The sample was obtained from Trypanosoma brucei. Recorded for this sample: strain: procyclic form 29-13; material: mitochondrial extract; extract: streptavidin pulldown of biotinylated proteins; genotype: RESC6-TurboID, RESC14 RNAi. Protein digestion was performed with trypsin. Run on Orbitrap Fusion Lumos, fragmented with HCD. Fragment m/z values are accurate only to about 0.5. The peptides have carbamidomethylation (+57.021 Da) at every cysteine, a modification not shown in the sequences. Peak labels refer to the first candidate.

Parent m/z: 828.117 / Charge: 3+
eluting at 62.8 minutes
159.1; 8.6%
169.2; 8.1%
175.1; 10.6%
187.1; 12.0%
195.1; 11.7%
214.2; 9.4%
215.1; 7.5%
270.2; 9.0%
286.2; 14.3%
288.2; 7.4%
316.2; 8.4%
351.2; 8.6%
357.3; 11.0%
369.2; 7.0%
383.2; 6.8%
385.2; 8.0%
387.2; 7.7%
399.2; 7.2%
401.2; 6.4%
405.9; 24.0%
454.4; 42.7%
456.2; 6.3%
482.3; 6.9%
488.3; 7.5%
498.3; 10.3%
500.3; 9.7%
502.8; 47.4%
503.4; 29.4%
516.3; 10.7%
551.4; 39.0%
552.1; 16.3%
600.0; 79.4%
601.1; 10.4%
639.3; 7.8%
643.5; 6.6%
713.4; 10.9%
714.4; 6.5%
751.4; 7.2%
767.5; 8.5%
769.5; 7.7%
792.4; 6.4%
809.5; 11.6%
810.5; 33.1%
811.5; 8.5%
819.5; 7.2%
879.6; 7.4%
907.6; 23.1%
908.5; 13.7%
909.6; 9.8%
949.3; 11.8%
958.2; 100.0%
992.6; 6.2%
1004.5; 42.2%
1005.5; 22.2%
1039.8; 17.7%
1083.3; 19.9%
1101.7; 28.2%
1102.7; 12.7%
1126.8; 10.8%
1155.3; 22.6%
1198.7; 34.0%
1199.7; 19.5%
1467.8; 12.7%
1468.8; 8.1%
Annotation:
mz,ion
175.1,y1
713.4,y7
357.3,y7 2+
810.5,y8
405.9,y8 2+
907.6,y9
454.4,y9 2+
1004.5,y10
502.8,y10 2+
1101.7,y11
551.4,y11 2+
1198.7,y12
600.0,y12 2+
1467.8,y15
187.1,b2
286.2,b3
399.2,b4
500.3,b5
792.4,y8-H2O
169.2,b2-H2O
482.3,b5-H2O
159.1,a2
714.4,y7 M+1
811.5,y8 M+1
908.5,y9 M+1
1005.5,y10 M+1
1102.7,y11 M+1
1199.7,y12 M+1
1468.8,y15 M+1
Match: GEVLTPAFSLPATPPPPPPPAVSSR
Confidence: 0.99
Modifications: none | Intensity explained: 57% | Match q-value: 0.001 | Precursor neutral mass: 2481.329 Da